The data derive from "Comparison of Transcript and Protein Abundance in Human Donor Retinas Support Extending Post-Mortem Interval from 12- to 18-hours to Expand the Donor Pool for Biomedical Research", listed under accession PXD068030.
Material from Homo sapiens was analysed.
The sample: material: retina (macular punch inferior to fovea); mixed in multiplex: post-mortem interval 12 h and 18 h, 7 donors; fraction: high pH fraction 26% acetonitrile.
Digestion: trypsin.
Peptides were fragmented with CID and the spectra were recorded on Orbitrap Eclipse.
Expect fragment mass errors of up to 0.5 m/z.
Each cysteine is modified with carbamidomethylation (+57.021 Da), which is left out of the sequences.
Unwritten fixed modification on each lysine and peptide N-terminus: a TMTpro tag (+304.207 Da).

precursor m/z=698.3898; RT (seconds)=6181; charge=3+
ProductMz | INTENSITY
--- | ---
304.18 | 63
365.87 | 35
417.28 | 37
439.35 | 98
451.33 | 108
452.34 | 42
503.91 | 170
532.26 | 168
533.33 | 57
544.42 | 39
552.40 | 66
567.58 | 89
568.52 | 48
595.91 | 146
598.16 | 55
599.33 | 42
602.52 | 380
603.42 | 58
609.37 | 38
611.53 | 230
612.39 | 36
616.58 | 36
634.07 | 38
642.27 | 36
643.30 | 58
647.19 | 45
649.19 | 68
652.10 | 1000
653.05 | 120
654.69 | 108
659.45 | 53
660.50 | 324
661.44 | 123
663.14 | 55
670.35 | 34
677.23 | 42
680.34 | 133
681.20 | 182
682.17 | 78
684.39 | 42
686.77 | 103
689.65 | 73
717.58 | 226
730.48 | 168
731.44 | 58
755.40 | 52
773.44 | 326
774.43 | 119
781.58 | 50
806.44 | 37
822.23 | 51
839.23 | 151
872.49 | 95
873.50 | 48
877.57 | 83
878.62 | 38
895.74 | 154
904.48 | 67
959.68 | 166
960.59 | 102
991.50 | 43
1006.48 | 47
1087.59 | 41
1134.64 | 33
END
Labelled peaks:
m/z 304.18: y_2
m/z 417.28: y_3
m/z 439.35: b_6^2+
m/z 503.91: b_7^2+
m/z 532.26: y_4
m/z 533.33: y_4 isotope
m/z 544.42: y_9^2+
m/z 602.52: b_9-H2O^2+
m/z 611.53: b_9^2+
m/z 643.30: y_5-NH3
m/z 652.10: b_10-H2O^2+
m/z 659.45: b_4
m/z 660.50: y_5
m/z 661.44: y_5 isotope
m/z 717.58: b_11^2+
m/z 730.48: b_5
m/z 731.44: b_5 isotope
m/z 755.40: y_6-H2O
m/z 773.44: y_6
m/z 781.58: b_12^2+
m/z 839.23: b_13^2+
m/z 872.49: y_7
m/z 873.50: y_7 isotope
m/z 877.57: b_6
m/z 878.62: b_6 isotope
m/z 895.74: b_14^2+
m/z 1087.59: y_9
m/z 1134.64: b_8
Top candidate: VAALAFEQSVLQDLER, probability 99%
Mods: only the fixed ones | Intensity explained: 63% | Backbone bonds with an ion: 11 of 15 | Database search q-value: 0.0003 | Neutral mass: 2092.148 Da